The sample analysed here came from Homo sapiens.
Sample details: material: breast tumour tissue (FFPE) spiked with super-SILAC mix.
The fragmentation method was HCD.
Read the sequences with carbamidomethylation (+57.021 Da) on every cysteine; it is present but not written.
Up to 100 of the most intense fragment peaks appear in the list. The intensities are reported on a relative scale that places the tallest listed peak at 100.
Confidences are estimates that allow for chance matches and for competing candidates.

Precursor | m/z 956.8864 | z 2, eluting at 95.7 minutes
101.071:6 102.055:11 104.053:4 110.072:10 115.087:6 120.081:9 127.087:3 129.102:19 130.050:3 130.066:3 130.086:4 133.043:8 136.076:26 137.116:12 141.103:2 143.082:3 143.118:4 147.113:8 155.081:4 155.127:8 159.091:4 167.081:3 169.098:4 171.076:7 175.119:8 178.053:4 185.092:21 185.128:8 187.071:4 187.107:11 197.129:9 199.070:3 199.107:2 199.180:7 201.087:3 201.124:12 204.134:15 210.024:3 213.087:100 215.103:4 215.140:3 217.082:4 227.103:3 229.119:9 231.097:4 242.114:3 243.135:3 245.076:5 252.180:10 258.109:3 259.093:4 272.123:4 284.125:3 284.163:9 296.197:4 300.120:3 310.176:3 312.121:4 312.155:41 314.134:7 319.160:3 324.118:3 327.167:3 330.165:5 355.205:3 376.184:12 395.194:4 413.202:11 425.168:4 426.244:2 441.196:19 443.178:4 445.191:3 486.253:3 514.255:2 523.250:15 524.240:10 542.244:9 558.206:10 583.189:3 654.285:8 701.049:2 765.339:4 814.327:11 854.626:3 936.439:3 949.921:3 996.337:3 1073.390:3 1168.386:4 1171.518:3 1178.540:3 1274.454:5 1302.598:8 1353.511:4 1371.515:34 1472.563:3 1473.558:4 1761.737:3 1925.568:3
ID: PDVETPSEEDCMFGN(+0.98)GK
Certainty: 0.99
Other contenders: none found
Calculated monoisotopic mass: 1911.7503 Da | Taxon: Homo sapiens | Measured neutral mass: 1911.758 Da | Residues the ladder does not order: P1-D2, S7-D10
What each peak is: b2 = 213.09 | b3 = 312.16 | y12 = 1371.52 | a2 = 185.09 | y1-H2O = 129.10 | b4 = 441.20 | y2 = 204.13 | y5 = 523.25 | y4 = 376.18 | int(VE-CO) = 201.12 | y7 = 814.33 | a4 = 413.20 | y2-NH3 = 187.11 | imm(E) = 102.06 | b5-H2O = 524.24 | int(PSEED) = 558.21 | a3 = 284.16 | int(VE) = 229.12 | b5 = 542.24 | imm(F) = 120.08 | y6 = 654.29 | imm(C(cam)) = 133.04 | y1 = 147.11 | int(PSE) = 314.13 | int(ED) = 245.08 | int(VET) = 330.17 | y11 = 1274.45 | int(DV) = 215.10 | int(EE) = 259.09 | int(SE) = 217.08 | imm(M) = 104.05 | y13 M+1 = 1473.56 | int(PSEE) = 443.18 | y12-H2O = 1353.51 | int(ET) = 231.10 | y1-NH3 = 130.09 | y13 = 1472.56 | int(SE-H2O) = 199.07 | int(DVET) = 445.19 | y3 = 319.16 | int(TP) = 199.11